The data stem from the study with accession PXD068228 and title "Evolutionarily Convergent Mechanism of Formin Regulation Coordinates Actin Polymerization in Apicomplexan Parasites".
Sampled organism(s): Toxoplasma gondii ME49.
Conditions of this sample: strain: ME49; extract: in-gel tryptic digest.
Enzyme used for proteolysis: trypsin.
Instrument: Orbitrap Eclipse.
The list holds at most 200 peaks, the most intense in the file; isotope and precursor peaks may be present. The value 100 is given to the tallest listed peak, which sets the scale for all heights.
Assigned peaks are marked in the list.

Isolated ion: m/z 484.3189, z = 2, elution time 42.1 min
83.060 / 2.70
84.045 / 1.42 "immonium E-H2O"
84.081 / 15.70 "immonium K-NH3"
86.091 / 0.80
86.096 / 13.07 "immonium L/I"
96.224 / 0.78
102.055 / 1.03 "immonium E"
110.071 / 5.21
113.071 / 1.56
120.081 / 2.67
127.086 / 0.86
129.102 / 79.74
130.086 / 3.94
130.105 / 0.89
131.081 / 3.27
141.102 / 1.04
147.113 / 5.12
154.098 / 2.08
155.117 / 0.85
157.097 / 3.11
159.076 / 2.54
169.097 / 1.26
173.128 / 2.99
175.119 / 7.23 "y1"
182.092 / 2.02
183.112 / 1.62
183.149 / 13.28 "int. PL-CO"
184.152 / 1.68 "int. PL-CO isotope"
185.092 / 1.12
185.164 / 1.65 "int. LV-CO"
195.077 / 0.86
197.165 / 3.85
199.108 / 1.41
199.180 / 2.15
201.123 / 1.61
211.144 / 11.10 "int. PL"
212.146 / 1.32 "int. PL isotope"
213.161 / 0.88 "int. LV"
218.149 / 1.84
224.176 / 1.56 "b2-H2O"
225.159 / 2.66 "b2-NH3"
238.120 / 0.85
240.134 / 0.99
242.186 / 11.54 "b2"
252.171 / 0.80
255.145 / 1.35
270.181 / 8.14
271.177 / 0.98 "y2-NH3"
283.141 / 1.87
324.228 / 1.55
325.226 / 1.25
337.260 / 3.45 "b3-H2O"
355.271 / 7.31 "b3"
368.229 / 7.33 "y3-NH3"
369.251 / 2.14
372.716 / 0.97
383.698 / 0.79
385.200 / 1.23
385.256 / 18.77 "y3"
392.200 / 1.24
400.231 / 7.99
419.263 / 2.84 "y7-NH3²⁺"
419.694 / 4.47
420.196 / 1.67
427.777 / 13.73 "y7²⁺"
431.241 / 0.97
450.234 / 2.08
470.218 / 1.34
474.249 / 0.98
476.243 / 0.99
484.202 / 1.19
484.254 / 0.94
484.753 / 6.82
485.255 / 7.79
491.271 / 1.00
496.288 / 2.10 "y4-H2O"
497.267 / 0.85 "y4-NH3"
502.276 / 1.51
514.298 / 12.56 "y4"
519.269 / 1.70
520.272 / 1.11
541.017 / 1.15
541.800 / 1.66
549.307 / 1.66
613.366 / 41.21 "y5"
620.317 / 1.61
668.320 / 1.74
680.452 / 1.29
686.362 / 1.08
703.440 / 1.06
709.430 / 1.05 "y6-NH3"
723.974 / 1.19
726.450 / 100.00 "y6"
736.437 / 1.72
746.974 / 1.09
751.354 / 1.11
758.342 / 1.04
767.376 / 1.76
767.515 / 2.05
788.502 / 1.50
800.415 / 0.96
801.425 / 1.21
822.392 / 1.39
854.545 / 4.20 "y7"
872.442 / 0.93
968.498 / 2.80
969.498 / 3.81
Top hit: LKLVEPLR (confident, 99%)
Modified residues: none
Molecular formula: C45H82N12O11
Calculated mass: 966.6226 Da
Precursor mass error: +0.7 ppm
Cleavages seen: 6 of 7
Neutral mass: 966.623 Da